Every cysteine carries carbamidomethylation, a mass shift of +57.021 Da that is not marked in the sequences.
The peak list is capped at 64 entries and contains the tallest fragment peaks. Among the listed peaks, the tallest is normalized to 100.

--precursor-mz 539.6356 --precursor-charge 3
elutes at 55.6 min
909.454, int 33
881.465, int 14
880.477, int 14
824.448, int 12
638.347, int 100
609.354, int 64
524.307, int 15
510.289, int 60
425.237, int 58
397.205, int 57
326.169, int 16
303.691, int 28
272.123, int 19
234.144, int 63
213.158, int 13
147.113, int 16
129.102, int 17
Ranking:
#1 VPLDVNVGDVVIYSK [high, 98%]
Mods: none
Theoretical neutral mass: 1615.8821 Da
Error: +1.8 ppm
Matched intensity: 93%
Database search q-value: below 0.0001
From protein: Co-chaperonin GroES (groES, A0A9R0U660)
Location: 57-71
Measured neutral mass: 1615.885 Da
Matched peaks:
909.454, int 33 <b9>
881.465, int 14 <a9>
880.477, int 14 <y8>
824.448, int 12 <n/a>
638.347, int 100 <b6>
609.354, int 64 <y5>
524.307, int 15 <b5>
510.289, int 60 <y4>
425.237, int 58 <b4>
397.205, int 57 <y3>
326.169, int 16 <internal PLD>
303.691, int 28 <n/a>
272.123, int 19 <internal VGD>
234.144, int 63 <y2>
213.158, int 13 <internal VI>
147.113, int 16 <y1>
129.102, int 17 <y1-18>

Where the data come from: Sample: Amycolatopsis mediterranei S699. The sample: material: cells. The digestion used trypsin. MS/MS acquired on Q Exactive.